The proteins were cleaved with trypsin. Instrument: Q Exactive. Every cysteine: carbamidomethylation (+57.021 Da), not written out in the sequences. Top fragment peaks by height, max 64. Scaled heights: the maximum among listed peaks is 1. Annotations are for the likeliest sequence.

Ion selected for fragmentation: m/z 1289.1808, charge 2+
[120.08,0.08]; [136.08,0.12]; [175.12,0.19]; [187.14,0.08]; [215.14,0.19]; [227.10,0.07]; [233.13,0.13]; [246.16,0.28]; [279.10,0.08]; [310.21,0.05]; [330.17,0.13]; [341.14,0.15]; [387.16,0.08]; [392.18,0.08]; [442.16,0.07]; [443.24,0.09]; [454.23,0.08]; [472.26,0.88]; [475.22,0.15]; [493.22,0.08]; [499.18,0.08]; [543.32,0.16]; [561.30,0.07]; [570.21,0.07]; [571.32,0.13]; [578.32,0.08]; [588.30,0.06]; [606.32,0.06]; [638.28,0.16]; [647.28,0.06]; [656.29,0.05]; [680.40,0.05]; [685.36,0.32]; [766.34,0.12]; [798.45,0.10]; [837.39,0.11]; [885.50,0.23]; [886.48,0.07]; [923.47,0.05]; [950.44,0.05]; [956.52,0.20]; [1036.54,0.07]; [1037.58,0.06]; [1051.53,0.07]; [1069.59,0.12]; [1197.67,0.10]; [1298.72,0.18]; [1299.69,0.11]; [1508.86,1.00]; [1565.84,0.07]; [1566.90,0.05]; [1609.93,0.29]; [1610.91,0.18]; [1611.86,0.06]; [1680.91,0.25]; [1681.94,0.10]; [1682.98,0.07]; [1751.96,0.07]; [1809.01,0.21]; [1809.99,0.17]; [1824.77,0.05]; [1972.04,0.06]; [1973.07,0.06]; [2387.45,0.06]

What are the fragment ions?
y1 +R at 175.12 | y2 +A at 246.16 | y4 +PE at 472.26 | y5 +V at 571.32 | y6 +N at 685.36 | y7 +I at 798.45 | y9 +AS at 956.52 | y10 +L at 1069.59 | y11 +Q at 1197.67 | y12 +T at 1298.72 | y14 +PI at 1508.86 | y16 +AT at 1680.91 | y17 +A at 1751.96 | y18 +G at 1809.01 | y19 +Y at 1972.04 | b2 +IT at 215.14 | b4 +ID at 443.24 | b5 +Y at 606.32 | y4-H2O at 454.23 | b3-H2O at 310.21 | b5-H2O at 588.30 | b10-H2O at 1051.53 | a2 at 187.14 | a5 at 578.32 | int(PE) at 227.10 | int(DY) at 279.10 | int(TID) at 330.17 | int(IDY) at 392.18 | int(DYY) at 442.16 | int(DYYG) at 499.18 | imm Y at 136.08

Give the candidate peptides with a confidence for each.
ITIDYYGAATPITQLASINVPEAR
Est. probability: 99%

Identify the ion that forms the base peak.
The ion at m/z 1508.86 is y14, corresponding to the last 14 residues (PITQLASINVPEAR), charge 1+.

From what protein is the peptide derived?
Ribosome-recycling factor (frr, P9WGY1), residues 40 to 63.